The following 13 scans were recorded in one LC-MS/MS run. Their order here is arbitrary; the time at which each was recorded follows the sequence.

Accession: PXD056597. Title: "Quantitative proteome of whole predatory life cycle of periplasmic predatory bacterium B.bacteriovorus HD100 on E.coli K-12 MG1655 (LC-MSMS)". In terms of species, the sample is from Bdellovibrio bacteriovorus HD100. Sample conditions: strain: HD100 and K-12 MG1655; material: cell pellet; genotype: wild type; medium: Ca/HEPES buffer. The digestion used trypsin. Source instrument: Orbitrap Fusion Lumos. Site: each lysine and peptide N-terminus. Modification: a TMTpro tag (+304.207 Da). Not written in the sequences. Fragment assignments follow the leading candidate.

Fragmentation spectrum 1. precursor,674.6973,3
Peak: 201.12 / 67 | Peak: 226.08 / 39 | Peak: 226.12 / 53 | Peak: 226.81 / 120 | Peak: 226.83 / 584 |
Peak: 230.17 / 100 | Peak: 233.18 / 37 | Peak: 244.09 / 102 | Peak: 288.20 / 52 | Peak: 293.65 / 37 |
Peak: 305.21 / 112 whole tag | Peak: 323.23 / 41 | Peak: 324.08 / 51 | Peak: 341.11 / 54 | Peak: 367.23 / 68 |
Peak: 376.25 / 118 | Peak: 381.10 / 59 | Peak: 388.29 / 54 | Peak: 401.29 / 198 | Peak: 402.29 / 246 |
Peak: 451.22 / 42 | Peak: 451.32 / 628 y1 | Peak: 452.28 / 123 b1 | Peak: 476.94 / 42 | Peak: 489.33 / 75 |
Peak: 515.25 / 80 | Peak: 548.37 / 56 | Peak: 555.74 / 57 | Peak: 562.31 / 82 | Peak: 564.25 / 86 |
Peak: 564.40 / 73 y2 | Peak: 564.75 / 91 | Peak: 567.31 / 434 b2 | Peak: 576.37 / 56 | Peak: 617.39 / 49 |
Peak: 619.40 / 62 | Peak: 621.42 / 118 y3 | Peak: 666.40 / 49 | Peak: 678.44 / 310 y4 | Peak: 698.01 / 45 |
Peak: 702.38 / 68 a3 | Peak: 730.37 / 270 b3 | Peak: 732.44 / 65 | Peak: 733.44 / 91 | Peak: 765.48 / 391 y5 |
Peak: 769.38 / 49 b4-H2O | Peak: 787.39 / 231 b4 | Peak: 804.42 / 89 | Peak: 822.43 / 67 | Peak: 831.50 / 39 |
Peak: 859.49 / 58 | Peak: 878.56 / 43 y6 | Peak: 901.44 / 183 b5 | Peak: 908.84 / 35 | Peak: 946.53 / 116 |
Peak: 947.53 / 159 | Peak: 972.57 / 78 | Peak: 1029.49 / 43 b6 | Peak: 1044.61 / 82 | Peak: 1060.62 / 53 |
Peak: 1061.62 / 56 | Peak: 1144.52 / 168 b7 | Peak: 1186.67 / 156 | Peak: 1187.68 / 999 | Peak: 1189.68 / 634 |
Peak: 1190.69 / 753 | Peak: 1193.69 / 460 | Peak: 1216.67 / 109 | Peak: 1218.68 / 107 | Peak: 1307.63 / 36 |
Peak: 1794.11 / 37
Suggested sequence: FDYGNQDISGGIK
Posterior probability: 99%
Alternatives: n/a
Retention time: 67.0 min

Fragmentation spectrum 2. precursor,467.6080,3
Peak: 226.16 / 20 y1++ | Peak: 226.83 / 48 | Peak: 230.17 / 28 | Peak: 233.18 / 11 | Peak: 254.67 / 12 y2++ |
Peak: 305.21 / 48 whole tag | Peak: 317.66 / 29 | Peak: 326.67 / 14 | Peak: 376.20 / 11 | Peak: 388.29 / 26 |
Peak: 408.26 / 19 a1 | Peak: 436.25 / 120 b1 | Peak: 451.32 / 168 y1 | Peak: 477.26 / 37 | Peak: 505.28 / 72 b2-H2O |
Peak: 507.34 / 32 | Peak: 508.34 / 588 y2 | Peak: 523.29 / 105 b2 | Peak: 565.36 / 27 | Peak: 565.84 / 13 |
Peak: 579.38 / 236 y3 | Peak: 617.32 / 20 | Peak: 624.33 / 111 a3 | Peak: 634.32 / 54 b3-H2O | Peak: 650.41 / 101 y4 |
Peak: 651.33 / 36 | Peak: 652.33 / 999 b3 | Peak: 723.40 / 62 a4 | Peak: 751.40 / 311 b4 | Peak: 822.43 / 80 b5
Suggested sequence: MSEVAAGK
Posterior probability: 99%
Alternatives: n/a
Retention time: 50.1 min

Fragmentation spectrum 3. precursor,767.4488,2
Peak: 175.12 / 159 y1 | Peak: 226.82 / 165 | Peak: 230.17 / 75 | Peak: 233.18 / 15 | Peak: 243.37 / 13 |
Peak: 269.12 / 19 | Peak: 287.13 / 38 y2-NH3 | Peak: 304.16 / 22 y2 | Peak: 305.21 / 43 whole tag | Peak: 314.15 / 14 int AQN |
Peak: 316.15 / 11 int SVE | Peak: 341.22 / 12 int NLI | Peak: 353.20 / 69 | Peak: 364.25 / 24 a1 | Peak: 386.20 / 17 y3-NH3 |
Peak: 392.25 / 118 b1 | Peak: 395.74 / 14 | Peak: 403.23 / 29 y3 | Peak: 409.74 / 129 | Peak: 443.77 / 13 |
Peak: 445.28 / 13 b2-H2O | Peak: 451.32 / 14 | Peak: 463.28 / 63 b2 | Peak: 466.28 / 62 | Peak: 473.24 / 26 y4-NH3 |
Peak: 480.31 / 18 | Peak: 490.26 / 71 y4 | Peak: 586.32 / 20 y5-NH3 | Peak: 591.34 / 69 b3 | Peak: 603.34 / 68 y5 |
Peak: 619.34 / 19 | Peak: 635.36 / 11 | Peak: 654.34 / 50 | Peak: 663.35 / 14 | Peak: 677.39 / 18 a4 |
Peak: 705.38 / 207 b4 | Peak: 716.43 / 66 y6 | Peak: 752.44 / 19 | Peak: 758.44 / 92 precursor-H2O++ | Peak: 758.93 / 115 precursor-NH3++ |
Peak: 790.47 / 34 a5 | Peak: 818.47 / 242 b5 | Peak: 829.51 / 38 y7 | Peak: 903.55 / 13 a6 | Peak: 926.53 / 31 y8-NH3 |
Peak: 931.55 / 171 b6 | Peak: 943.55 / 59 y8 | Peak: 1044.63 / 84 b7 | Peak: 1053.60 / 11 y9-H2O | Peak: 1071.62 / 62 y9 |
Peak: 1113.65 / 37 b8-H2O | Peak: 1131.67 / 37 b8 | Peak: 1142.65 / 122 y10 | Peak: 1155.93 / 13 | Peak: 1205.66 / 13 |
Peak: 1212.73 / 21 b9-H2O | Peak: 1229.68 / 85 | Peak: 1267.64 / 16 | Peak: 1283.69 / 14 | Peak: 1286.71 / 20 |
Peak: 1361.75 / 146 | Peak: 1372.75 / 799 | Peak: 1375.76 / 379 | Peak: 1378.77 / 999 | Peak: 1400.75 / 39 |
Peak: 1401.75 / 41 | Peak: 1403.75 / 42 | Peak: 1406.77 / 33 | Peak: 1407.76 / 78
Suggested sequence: SAQNLILSVER
Posterior probability: 99%
Alternatives: n/a
Retention time: 69.8 min

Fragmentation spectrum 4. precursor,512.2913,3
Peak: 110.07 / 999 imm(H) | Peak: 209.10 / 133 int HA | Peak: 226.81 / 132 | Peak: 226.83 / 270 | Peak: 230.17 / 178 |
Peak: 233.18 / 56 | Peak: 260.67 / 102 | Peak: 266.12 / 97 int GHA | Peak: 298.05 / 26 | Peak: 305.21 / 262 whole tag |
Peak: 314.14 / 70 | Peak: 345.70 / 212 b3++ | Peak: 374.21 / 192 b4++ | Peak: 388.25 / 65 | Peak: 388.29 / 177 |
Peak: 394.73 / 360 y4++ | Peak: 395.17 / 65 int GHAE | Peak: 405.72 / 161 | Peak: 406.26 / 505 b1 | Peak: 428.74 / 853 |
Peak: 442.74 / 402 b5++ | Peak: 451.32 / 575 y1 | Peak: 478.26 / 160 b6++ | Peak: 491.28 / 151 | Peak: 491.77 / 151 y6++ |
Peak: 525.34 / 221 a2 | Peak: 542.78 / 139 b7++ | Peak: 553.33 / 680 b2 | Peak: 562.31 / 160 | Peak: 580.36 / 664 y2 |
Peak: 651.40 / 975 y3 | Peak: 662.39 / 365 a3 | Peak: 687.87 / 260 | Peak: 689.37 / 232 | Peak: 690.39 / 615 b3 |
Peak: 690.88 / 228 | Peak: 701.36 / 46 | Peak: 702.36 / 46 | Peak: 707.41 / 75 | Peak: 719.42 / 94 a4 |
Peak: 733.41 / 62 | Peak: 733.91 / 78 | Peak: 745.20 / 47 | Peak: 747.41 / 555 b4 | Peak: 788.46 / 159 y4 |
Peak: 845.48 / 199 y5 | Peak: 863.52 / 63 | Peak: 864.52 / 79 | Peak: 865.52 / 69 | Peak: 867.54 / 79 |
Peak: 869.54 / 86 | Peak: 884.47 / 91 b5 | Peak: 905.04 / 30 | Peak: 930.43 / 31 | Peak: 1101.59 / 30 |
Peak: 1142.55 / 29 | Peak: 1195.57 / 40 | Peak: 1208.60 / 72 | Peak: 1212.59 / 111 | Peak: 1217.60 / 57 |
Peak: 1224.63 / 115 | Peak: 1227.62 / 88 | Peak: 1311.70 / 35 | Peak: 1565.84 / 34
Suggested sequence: TFHGHAEK
Posterior probability: 99%
Alternatives: n/a
Retention time: 31.2 min

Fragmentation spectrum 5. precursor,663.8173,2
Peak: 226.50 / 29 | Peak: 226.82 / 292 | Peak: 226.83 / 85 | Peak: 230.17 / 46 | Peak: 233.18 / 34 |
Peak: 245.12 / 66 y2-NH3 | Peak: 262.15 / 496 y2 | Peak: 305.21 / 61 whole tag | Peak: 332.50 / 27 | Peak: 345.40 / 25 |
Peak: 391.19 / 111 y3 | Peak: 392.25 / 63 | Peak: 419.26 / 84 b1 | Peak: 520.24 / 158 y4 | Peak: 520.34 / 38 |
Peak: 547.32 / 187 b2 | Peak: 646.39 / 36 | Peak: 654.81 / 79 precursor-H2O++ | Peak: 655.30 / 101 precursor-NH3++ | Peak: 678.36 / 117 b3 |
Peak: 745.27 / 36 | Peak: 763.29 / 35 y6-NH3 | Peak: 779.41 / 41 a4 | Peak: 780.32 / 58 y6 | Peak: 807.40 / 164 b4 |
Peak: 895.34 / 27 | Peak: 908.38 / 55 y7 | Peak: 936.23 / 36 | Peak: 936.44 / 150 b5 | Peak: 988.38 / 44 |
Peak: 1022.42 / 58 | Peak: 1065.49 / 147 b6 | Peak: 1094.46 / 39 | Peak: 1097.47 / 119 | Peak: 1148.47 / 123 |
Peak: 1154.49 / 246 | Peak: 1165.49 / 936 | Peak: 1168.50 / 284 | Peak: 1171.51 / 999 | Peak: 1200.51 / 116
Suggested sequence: NQMEEESR
Posterior probability: 99%
Alternatives: n/a
Retention time: 26.9 min

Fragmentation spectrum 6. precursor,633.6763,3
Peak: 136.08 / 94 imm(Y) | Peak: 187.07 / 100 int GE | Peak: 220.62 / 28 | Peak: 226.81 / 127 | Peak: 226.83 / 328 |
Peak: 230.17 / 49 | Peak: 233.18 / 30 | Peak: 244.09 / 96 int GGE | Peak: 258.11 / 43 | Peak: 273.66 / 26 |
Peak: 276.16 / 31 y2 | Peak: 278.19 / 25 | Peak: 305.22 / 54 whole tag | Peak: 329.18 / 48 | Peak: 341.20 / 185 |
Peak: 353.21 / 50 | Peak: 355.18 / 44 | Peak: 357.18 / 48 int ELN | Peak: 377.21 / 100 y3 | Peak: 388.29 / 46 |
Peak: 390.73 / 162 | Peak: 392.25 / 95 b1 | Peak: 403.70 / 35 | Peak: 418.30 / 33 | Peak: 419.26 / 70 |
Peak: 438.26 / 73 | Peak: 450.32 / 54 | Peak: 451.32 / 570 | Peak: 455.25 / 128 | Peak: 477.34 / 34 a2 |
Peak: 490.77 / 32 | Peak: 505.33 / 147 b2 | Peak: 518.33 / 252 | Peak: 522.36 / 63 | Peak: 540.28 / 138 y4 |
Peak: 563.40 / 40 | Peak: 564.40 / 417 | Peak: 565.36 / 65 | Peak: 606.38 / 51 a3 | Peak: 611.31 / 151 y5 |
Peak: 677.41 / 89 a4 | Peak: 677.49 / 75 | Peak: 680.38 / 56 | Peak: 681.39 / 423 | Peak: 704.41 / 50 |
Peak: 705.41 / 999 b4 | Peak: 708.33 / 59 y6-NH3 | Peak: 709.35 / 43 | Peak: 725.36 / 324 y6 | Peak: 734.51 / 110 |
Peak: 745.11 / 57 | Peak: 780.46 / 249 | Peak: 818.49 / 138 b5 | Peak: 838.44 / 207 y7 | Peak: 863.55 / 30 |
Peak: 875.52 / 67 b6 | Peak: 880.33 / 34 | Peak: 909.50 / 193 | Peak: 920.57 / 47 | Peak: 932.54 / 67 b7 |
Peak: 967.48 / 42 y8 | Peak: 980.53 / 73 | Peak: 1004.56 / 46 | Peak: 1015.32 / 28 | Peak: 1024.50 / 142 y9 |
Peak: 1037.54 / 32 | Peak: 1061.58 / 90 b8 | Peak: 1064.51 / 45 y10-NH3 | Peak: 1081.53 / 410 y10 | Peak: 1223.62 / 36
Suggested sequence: SLEALGGELNAYTTR
Posterior probability: 99%
Alternatives: n/a
Probable second peptide in the scan: NVYVEAGEGLLK, 3+, precursor 634.04. Ions: 451.32 (y1) | 518.33 (b2) | 564.40 (y2) | 677.49 (y3) | 681.39 (b3) | 734.51 (y4) | 780.46 (b4) | 863.55 (y5) | 909.50 (b5) | 920.57 (y6) | 980.53 (b6) | 1223.62 (b9)
Retention time: 77.3 min

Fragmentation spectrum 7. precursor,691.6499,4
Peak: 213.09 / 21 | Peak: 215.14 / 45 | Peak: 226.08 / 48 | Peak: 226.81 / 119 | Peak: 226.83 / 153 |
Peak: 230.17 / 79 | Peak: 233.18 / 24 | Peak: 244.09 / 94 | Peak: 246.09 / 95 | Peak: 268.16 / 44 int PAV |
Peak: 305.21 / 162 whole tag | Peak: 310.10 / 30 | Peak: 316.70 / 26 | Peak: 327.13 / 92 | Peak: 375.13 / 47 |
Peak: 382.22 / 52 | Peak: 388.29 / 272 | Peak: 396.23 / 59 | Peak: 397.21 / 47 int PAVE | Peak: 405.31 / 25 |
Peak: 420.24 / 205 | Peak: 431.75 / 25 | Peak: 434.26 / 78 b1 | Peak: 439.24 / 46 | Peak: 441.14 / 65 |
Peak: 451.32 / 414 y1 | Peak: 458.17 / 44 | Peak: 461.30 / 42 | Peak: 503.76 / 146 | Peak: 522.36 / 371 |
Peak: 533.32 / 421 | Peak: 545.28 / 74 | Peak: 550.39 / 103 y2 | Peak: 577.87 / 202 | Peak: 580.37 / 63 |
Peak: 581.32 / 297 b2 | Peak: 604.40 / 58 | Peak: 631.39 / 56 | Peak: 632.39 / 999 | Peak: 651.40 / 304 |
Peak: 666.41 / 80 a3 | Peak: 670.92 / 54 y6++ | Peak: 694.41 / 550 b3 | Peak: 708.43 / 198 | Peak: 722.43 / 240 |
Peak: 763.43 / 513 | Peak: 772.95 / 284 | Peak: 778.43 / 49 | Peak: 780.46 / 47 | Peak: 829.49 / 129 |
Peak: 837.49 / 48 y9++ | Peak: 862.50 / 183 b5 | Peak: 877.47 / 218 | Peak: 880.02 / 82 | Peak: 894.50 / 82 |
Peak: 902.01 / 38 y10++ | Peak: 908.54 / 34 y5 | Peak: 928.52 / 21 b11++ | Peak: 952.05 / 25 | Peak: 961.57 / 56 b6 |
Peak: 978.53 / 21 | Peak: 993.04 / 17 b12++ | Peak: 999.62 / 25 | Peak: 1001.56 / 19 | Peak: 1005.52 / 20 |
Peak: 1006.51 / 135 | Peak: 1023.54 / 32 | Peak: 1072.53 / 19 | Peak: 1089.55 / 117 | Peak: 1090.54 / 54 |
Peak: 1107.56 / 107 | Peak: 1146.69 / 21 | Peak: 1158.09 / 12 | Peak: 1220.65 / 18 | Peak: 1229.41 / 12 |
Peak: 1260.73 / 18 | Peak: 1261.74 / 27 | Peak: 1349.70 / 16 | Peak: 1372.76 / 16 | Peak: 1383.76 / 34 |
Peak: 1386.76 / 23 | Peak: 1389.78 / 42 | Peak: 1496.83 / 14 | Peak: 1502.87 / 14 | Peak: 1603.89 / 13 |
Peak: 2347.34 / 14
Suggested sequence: EFIPAVEEGFKEQTVK
Posterior probability: 99%
Alternatives: n/a
Retention time: 80.9 min

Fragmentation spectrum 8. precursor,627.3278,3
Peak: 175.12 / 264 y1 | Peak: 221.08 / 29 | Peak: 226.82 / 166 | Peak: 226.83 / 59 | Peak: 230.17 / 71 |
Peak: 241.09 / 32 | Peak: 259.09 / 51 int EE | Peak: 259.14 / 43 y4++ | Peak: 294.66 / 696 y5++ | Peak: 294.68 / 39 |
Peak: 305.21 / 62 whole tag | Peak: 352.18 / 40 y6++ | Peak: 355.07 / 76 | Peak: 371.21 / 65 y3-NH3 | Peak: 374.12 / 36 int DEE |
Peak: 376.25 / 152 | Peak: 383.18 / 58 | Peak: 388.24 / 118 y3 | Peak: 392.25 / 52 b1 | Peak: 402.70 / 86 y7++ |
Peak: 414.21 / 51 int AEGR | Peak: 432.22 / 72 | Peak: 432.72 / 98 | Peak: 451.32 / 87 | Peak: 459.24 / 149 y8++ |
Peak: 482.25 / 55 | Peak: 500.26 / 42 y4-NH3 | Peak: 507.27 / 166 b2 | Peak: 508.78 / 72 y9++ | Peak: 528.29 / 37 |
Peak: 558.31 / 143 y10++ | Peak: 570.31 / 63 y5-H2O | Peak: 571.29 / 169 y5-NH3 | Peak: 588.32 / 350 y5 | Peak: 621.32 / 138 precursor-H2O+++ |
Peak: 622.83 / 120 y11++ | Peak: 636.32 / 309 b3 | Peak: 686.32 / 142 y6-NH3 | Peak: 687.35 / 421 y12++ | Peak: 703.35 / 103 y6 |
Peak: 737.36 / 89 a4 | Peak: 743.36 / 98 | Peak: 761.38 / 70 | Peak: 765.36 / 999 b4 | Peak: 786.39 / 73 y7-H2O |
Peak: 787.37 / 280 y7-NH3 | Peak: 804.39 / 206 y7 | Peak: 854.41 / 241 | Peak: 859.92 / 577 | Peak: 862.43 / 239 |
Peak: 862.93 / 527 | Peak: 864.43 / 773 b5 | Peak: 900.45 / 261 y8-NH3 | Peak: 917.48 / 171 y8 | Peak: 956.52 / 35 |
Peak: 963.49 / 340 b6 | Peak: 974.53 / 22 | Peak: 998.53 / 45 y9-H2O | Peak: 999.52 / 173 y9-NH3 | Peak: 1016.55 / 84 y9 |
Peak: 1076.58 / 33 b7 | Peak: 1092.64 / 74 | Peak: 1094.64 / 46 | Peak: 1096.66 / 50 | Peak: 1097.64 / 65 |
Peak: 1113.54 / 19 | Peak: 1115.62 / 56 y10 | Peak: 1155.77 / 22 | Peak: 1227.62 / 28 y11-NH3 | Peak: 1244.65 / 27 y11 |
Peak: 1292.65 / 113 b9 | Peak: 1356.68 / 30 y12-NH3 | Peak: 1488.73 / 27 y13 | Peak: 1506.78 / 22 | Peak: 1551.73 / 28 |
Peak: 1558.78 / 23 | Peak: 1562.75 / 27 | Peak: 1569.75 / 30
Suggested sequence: SDEEVVLTDAEGRR
Posterior probability: 99%
Alternatives: n/a
Retention time: 50.0 min

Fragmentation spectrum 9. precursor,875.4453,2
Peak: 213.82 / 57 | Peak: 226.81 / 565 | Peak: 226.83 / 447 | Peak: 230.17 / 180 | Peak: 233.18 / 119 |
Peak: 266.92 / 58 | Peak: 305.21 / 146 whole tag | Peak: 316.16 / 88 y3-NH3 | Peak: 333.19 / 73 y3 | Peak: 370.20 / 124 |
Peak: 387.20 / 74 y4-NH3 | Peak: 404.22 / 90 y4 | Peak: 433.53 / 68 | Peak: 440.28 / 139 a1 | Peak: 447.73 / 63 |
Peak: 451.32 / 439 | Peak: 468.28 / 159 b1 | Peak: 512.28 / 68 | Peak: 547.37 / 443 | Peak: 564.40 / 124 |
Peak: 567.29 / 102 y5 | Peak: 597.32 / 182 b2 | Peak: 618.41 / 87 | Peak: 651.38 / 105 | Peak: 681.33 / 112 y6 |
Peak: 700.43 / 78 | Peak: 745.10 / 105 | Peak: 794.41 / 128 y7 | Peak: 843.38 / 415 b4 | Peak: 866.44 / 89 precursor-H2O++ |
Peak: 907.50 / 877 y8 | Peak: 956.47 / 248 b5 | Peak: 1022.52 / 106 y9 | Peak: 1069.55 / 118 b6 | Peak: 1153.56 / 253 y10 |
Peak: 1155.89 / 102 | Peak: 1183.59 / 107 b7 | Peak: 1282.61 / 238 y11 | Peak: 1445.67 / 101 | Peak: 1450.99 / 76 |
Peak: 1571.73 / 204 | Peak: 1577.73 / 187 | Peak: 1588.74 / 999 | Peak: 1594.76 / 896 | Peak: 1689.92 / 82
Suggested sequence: YEMDLLNYATGR
Posterior probability: 99%
Alternatives: n/a
Retention time: 82.3 min

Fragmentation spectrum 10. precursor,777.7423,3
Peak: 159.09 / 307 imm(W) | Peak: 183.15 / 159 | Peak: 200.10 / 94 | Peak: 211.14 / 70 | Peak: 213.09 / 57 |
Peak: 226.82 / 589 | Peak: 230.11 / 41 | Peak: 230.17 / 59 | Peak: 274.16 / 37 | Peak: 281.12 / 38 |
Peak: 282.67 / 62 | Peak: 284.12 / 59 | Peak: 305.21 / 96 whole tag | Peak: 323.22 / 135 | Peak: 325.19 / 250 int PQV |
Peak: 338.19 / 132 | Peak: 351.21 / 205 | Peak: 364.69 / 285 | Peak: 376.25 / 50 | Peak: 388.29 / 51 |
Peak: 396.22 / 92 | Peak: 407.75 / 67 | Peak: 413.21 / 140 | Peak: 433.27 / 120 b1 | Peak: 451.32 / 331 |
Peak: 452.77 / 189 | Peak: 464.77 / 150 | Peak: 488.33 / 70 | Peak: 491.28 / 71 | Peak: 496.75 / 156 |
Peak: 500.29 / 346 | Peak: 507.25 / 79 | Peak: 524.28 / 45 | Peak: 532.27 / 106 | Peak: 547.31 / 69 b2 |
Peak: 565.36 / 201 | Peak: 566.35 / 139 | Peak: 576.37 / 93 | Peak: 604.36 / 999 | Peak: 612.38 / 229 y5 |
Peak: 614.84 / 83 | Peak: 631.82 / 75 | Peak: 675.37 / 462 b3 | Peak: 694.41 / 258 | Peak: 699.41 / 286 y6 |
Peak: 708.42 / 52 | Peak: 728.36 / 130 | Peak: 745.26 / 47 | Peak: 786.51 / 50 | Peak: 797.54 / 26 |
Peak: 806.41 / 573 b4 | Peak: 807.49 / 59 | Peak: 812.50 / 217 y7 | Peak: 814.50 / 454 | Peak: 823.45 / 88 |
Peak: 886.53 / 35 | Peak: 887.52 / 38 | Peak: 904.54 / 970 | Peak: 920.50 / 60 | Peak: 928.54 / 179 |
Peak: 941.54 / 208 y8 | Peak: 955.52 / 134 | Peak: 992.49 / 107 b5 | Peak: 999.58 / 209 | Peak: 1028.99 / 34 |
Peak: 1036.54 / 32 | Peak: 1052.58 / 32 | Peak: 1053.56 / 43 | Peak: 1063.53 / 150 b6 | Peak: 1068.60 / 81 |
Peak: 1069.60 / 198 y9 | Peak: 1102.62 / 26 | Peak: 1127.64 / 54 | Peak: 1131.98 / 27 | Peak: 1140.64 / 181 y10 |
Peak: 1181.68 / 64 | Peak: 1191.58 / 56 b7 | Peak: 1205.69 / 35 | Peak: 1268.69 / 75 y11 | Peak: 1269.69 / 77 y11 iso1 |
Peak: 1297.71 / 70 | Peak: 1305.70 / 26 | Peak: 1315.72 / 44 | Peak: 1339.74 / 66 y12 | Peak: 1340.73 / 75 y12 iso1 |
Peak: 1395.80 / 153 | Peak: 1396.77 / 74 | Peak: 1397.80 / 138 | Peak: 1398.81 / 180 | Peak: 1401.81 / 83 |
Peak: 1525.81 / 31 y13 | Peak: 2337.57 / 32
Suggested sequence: QNQMWAQAQELSPQVIR
Posterior probability: 99%
Alternatives: n/a
Probable second peptide in the scan: EGLPINAQTSIPLENK, 3+, precursor 778.12. Ions: 451.32 (y1) | 491.28 (b2) | 565.36 (y2) | 604.36 (b3) | 694.41 (y3) | 807.49 (y4) | 814.50 (b5) | 904.54 (y5) | 928.54 (b6) | 999.58 (b7) | 1127.64 (b8) | 1315.72 (b10)
Retention time: 74.8 min

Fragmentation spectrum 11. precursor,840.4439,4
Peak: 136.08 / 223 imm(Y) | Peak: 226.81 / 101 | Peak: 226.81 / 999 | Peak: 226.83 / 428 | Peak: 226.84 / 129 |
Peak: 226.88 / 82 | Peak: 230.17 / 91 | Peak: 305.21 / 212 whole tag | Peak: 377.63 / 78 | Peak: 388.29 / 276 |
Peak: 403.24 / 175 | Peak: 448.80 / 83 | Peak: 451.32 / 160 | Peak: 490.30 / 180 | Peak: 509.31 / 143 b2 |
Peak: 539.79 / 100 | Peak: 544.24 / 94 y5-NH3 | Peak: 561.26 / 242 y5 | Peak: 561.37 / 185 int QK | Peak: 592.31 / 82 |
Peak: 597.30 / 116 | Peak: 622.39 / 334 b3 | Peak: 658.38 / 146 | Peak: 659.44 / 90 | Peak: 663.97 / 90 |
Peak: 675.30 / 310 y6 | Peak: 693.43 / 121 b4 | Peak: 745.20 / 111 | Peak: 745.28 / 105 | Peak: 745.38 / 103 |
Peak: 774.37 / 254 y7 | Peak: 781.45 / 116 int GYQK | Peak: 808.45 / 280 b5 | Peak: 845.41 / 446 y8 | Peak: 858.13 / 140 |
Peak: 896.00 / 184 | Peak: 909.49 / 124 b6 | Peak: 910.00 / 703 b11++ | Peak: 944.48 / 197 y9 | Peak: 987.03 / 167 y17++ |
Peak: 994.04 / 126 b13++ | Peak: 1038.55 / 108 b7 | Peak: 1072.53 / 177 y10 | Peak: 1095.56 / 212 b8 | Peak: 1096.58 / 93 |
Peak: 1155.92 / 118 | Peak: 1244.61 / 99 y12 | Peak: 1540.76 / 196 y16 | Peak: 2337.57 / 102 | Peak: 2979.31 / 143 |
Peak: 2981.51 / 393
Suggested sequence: GFIADTEGYQKPAGATAQVAVNPSSDR
Posterior probability: 99%
Alternatives: n/a
Retention time: 64.6 min

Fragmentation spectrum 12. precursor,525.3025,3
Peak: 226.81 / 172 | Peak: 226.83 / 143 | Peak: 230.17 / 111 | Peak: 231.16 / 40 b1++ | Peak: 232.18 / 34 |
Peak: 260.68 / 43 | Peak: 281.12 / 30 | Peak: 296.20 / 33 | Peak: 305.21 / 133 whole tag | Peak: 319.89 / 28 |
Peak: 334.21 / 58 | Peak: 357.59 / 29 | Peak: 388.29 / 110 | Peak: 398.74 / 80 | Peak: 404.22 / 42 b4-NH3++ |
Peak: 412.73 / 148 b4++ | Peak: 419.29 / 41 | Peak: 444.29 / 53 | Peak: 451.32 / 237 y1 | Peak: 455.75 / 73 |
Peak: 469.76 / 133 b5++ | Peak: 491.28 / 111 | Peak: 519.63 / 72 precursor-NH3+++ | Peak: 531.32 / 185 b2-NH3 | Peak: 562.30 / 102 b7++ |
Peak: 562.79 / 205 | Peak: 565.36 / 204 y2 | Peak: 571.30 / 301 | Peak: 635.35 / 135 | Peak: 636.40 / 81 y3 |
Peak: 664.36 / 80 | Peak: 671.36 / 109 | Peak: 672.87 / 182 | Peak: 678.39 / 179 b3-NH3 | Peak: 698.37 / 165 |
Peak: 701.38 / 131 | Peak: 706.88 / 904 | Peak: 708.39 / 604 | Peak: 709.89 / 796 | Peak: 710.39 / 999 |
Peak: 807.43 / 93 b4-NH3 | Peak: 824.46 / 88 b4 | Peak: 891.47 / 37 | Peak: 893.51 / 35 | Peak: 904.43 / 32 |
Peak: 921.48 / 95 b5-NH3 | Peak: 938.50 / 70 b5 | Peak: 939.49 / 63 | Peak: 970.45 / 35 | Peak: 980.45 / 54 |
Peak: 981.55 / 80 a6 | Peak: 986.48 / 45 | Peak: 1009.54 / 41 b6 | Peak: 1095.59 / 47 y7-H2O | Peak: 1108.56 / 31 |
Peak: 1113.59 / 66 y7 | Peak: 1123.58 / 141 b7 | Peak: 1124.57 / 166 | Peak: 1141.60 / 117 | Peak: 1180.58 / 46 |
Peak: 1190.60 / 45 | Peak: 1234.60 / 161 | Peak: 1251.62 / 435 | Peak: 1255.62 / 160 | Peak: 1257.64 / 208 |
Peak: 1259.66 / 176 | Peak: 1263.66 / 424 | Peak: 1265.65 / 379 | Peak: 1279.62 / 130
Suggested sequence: RSFENANK
Posterior probability: 99%
Alternatives: n/a
Retention time: 37.0 min

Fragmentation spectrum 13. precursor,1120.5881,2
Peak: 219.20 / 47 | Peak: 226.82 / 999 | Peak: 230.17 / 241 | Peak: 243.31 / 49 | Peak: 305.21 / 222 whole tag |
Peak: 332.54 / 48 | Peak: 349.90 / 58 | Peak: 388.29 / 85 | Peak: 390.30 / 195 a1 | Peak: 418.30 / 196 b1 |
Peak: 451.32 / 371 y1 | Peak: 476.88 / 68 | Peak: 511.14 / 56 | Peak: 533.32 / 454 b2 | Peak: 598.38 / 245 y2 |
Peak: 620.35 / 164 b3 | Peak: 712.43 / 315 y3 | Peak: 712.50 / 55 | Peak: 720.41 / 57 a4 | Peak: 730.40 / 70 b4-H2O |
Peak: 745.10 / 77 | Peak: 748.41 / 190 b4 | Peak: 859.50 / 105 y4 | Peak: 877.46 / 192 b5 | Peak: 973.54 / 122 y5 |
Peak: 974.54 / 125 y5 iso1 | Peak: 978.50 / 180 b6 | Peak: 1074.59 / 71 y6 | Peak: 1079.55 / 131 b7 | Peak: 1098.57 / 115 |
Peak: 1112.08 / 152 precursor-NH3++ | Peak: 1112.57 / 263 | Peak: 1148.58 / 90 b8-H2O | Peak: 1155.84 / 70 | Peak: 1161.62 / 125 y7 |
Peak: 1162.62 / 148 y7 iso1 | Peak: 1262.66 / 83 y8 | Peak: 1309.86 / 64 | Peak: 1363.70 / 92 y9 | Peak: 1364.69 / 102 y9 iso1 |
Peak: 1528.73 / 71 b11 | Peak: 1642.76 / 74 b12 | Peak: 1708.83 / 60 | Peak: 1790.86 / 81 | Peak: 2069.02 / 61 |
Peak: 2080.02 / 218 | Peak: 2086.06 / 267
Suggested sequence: LDSQETTSTNFNFK
Posterior probability: 99%
Alternatives: n/a
Retention time: 68.2 min